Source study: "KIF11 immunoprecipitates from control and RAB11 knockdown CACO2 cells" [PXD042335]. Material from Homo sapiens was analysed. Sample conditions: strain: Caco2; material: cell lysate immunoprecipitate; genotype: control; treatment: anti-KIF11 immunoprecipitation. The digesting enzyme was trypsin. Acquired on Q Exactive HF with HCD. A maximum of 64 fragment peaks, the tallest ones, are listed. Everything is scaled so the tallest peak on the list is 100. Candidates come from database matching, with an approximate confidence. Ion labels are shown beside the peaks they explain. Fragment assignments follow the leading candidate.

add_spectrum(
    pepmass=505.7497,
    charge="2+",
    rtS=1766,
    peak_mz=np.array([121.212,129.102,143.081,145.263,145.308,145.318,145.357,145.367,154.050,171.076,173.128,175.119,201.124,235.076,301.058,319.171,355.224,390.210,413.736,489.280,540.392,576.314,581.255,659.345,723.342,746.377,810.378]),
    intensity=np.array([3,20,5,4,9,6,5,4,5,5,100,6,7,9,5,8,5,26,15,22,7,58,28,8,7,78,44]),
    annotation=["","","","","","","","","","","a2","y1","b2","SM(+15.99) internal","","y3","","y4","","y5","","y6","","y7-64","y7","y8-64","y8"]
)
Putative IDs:
1. SISM(+15.99)SVAGSR [very high]
Monoisotopic mass: 1009.4862 Da
Precursor error: -1.4 ppm
Intensity explained: 75%
Cleavages seen: 7 of 9
Protein match: Keratin, type II cytoskeletal 4 (KRT4, P19013)
Protein's organism: Homo sapiens
Precursor neutral mass: 1009.485 Da
Order not shown by the fragments: S1-I2, G8-S9